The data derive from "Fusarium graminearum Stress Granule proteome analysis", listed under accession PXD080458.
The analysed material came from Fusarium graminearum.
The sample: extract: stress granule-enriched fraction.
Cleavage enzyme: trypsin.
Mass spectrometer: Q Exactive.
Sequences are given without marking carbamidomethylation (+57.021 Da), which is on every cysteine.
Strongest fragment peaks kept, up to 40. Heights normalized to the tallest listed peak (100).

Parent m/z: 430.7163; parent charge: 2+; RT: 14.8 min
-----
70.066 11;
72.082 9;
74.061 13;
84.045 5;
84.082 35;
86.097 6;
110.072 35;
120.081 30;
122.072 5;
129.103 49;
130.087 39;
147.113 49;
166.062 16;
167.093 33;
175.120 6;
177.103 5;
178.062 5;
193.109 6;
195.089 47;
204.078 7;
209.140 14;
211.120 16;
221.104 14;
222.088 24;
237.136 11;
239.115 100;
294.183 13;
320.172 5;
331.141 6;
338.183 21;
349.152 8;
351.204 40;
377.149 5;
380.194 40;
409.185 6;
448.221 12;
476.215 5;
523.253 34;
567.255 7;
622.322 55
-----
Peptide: THVGDGFK
Probability: 0.99
Modified residues: none
Chemical formula: C38H57N11O12
Calculated mass: 859.4188 Da
Precursor mass error: -0.9 ppm
Cleavages seen: 6 of 7
Observed mass: 859.418 Da
Annotated peaks: 147.11 [y_1], 294.18 [y_2], 351.20 [y_3], 523.25 [y_5], 622.32 [y_6], 380.19 [y_7²⁺], 239.12 [b_2], 338.18 [b_3], 567.26 [b_6], 129.10 [y_1-H2O], 130.09 [y_1-NH3], 448.22 [y_4-H2O], 221.10 [b_2-H2O], 320.17 [b_3-H2O], 74.06 [a_1], 211.12 [a_2], 209.14 [internal HV-CO], 237.14 [internal HV], 377.15 [internal GDGF], 409.19 [internal HVGD], 72.08 [imm(V)], 84.08 [imm(K-NH3)], 110.07 [imm(H)], 120.08 [imm(F)]